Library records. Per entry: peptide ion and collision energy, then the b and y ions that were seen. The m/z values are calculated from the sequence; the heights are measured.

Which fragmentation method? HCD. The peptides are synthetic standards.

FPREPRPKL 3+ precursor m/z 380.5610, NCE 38
132.1019  51 y1
245.1284  7 b2
260.1969  17 y2
305.7054  19 y5 2+
357.2496  20 y3
392.2166  26 b6 2+
401.2296  85 b3
496.8036  100 y8 2+
504.7905  17 b8 2+
513.3508  17 y4
530.2722  61 b4
610.4035  55 y5
739.4461  14 y6

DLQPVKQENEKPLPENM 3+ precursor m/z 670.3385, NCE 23
150.0583  22 y1
229.1183  24 b2
264.1013  24 y2
357.1768  30 b3
393.1439  1 y3
469.7507  1 b8 2+
490.1966  21 y4
536.2606  1 y9 2+
553.2980  2 b5
591.2935  1 b10 2+
681.3930  2 b6
700.3334  3 y6
703.8674  1 b12 2+
728.8586  3 y12 2+
760.4094  24 b13 2+
778.3929  1 y13 2+
808.9358  3 b14 2+
809.4516  4 b7
826.9193  100 y14 2+
828.4284  2 y7
873.4570  40 b15 2+
890.9485  9 y15 2+
930.4785  33 b16 2+
938.4942  1 b8
957.4710  1 y8
1181.5797  2 b10

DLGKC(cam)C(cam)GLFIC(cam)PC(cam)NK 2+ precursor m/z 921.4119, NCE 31
147.1128  4 y1
261.1557  22 y2
421.1864  11 y3
518.2391  100 y4
574.2654  15 b5
678.2698  63 y5
778.8456  5 y12 2+
791.3376  16 b13 2+
807.3564  14 y13 2+
904.4016  18 b8
938.4222  33 y7
1051.4700  15 b9
1108.5278  16 y9
1164.5540  13 b10
1268.5585  18 y10
1324.5847  7 b11
1428.5891  21 y11

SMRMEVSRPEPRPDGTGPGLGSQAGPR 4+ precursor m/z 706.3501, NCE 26
175.1190  2 y1
219.0798  2 b2
329.1932  3 y3
375.1809  3 b3
400.2303  5 y4
470.2540  11 y10 2+
486.2431  4 b12 3+
489.2364  29 b8 2+
498.7647  4 y11 2+
556.9363  100 b14 3+
575.9435  4 b15 3+
602.2841  57 b10 2+
609.6260  5 b16 3+
615.3209  3 y6
628.6332  7 b17 3+
635.2640  13 b5
672.3423  18 y7
683.8391  3 y15 2+
717.6860  6 b20 3+
730.0454  24 y22 3+
810.4161  38 y17 2+
816.7398  6 y24 3+
832.0690  4 b24 3+
842.4479  4 y9
851.0762  4 b25 3+
863.4116  5 b15 2+
923.4637  19 y19 2+
939.5007  4 y10
1154.5913  18 y13

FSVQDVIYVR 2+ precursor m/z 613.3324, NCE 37
175.1190  39 y1
235.1077  39 b2
274.1874  13 y2
334.1761  2 b3
437.2507  44 y3
446.7480  1 y7 2+
462.2347  2 b4
550.3348  53 y4
577.2617  2 b5
649.4032  80 y5
764.4301  100 y6
892.4887  96 y7
991.5571  35 y8
1078.5891  26 y9

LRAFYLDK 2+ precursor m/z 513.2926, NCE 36
147.1128  61 y1
262.1397  56 y2
270.1924  11 b2
326.1843  1 b5 2+
341.2296  7 b3
375.2238  10 y3
456.7505  1 y7 2+
488.2980  47 b4
538.2871  4 y4
651.3613  100 b5
685.3555  1 y5
756.3926  5 y6
764.4454  31 b6
879.4723  60 b7
912.4938  1 y7

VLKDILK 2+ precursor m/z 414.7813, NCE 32
147.1128  75 y1
213.1598  12 b2
260.1969  23 y2
373.2809  13 y3
488.3079  21 y4
616.4028  100 y5
729.4869  35 y6

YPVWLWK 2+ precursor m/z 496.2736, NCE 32
147.1128  15 y1
261.1234  15 b2
333.1921  35 y2
360.1918  4 b3
366.2156  1 y5 2+
414.7420  100 y6 2+
446.2762  17 y3
546.2711  2 b4
632.3555  56 y4
659.3552  3 b5
731.4239  43 y5
828.4767  44 y6
845.4344  1 b6

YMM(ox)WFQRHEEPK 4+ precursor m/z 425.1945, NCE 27
147.1128  15 y1
187.1077  2 y3 2+
244.1656  86 y2
295.1111  7 b2
357.5174  2 y8 3+
373.2082  5 y3
398.2090  8 y6 2+
419.5439  9 y9 3+
442.1465  8 b3
462.2383  26 y7 2+
468.5557  40 y10 3+
485.5375  6 b10 3+
502.2508  3 y4
512.2358  100 y11 3+
535.7725  44 y8 2+
628.8122  86 y9 2+
663.2814  6 b9 2+
702.3299  34 y10 2+
727.8026  3 b10 2+